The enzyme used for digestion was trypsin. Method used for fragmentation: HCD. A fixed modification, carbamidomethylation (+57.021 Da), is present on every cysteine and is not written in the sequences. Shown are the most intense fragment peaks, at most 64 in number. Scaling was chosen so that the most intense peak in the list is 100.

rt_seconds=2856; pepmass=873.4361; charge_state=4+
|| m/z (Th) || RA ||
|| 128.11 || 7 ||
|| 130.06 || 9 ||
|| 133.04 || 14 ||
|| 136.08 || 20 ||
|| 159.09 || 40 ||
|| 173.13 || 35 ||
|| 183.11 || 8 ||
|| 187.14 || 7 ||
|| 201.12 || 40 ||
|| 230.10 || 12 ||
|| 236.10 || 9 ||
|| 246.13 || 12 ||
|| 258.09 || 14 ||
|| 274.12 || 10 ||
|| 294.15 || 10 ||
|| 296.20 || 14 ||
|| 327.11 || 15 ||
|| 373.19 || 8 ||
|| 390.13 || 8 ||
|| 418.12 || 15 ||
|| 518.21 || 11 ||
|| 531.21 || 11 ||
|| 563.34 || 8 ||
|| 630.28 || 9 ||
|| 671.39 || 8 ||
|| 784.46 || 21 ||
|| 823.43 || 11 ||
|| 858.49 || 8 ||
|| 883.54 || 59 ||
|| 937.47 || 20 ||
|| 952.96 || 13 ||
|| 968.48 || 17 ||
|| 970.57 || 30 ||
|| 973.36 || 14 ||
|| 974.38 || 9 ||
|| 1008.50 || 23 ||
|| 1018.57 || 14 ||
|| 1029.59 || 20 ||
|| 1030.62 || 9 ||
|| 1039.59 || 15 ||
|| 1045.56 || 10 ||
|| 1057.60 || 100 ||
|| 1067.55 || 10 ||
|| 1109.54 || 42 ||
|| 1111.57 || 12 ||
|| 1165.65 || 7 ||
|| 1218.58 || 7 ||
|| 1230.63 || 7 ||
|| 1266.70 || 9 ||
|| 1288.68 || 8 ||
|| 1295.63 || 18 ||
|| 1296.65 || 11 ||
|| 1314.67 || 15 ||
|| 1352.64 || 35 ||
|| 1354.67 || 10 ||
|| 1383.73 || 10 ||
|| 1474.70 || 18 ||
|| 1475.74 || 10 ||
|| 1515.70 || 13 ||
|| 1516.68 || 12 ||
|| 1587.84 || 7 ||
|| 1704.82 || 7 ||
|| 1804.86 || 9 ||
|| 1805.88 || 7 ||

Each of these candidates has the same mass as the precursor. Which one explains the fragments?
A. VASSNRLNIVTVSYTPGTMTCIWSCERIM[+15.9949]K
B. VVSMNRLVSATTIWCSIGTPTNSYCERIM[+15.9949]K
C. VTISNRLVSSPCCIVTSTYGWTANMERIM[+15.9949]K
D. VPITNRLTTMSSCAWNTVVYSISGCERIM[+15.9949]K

Answer: C
b and y ions with a match: 3 for A, 5 for B, 18 for C and 3 for D.

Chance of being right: 0.98
What each peak is:
133.04 → Imm-C(cam)
136.08 → Imm-Y
159.09 → Imm-W
173.13 → a2
183.11 → b2-H2O
201.12 → b2
230.10 → internal PC-CO
246.13 → internal CI-CO
258.09 → internal PC
274.12 → internal CI
294.15 → y2
296.20 → b3-H2O
373.19 → internal CIV
418.12 → internal PCC
563.34 → y4
671.39 → b6
784.46 → b7
823.43 → y6
883.54 → b8
937.47 → y7
970.57 → b9
1008.50 → y8
1039.59 → b10-H2O
1057.60 → b10
1109.54 → y9
1295.63 → y10
1314.67 → b12
1352.64 → y11
1474.70 → b13
1515.70 → y12
1804.86 → y15